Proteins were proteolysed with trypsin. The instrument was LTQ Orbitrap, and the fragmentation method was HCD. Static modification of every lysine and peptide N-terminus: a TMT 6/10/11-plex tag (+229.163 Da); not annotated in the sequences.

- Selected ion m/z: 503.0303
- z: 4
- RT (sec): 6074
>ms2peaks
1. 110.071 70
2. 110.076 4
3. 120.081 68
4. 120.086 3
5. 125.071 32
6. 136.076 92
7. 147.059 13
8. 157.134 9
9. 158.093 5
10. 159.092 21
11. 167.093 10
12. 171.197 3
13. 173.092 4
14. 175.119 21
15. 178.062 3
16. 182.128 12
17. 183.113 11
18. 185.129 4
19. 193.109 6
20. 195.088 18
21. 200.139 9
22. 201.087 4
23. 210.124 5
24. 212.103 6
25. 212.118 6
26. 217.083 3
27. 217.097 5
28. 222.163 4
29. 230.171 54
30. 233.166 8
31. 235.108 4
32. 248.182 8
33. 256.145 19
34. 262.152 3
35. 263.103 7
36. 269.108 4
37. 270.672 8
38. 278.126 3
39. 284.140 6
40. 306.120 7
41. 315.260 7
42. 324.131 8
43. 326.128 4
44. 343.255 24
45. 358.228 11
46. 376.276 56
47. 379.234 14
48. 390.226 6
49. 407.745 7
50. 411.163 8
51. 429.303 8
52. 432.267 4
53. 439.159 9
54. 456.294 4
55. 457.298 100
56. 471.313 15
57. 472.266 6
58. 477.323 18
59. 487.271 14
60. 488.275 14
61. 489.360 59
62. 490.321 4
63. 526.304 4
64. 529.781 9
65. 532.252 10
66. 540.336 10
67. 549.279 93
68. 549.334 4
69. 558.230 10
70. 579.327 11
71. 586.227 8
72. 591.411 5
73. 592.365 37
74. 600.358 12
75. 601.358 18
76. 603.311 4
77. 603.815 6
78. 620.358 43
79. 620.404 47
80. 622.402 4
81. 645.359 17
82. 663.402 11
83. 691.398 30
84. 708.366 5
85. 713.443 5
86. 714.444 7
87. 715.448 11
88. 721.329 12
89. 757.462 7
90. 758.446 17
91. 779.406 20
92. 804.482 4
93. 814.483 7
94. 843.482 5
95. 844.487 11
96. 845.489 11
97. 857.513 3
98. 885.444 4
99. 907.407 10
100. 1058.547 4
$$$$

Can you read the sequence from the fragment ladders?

Neutral precursor mass: 2008.092 Da, from m/z 503.0303 at charge 4+.

y series, read from the C-terminus, beginning at water plus a proton (19.018):
y1 376.276: +357.258 = K(+229.16)
y2 489.360: +113.084 = L/I
y3 620.404: +131.044 = M
y4 757.462: +137.058 = H
y5 814.483: +57.021 = G
y7 1058.547: +244.064 = a gap, perhaps D + E
From the last y ion up to MH+: 950.55 = residues not identified by this step

b series, reading in from the N-terminus, initial value a proton (1.007):
b1 343.255: +342.248 = L/I with the terminal +229.16
b2 457.298: +114.043 = N
b3 620.358: +163.060 = Y
b4 691.398: +71.040 = A
b5 804.482: +113.084 = L/I

From b 804.482, y 1058.547 and the neutral mass: 147.08 = F

Sequence with mass gaps: LNYALF(244.064 Da)GHMLK. Mass does not tell L from I, so L stands for either.

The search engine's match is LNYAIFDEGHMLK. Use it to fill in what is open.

The gap of 244.064 is DE, calculated 244.070.
The whole peptide comes to 2008.086 Da, against 2008.092 measured.

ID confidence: 0.99
Marked peaks:
- 457.30: b2
- 136.08: immonium Y
- 110.07: immonium H
- 120.08: immonium F
- 489.36: y2
- 376.28: y1
- 230.17: intact tag
- 620.40: y3
- 620.36: b3
- 592.37: a3
- 691.40: b4
- 343.26: b1
- 195.09: GH internal
- 379.23: y4^2
- 663.40: a4
- 167.09: GH-CO internal
- 157.13: AI-CO internal
- 529.78: y7^2
- 439.16: DEGH internal
- 324.13: EGH internal
- 429.30: a2
- 315.26: a1
- 263.10: FD internal
- 306.12: EGH-H2O internal
- 407.75: y5^2
- 814.48: y5
- 757.46: y4
- 472.27: y6^2
- 326.13: GHM internal
- 235.11: YA internal
- 269.11: HM internal
- 603.31: y8^2
- 804.48: b5
- 1058.55: y7
- 185.13: AI internal